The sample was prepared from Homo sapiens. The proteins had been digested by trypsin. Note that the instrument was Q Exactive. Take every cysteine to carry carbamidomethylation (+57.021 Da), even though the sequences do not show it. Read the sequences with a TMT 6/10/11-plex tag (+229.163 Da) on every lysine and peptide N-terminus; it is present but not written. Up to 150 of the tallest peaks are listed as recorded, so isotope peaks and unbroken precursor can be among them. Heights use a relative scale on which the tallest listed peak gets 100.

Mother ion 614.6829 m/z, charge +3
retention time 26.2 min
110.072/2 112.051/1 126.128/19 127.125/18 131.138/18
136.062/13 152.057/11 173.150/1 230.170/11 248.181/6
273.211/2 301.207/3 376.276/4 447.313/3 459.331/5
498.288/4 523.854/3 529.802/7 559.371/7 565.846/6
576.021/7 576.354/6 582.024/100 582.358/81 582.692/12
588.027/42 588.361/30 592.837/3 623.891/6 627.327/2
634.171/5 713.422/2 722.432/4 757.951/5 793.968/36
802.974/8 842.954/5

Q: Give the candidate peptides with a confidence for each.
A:
* AQS[Phospho]EAEKLAK	99%

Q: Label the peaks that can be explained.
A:
m/z 126.128: tag reporter
m/z 127.125: tag reporter
m/z 131.138: tag reporter
m/z 230.170: tag ion
m/z 273.211: a1+
m/z 301.207: b1+
m/z 376.276: y1+
m/z 447.313: y2+
m/z 459.331: y4++
m/z 498.288: b3-H3PO4+
m/z 523.854: y5++
m/z 559.371: y6++
m/z 582.024: precursor-H3PO4+++
m/z 582.358: precursor-H3PO4+++ M+1
m/z 582.692: precursor-H3PO4+++ M+2
m/z 592.837: b7-H3PO4++
m/z 623.891: y7++
m/z 627.327: b4-H3PO4+
m/z 722.432: y9-H3PO4++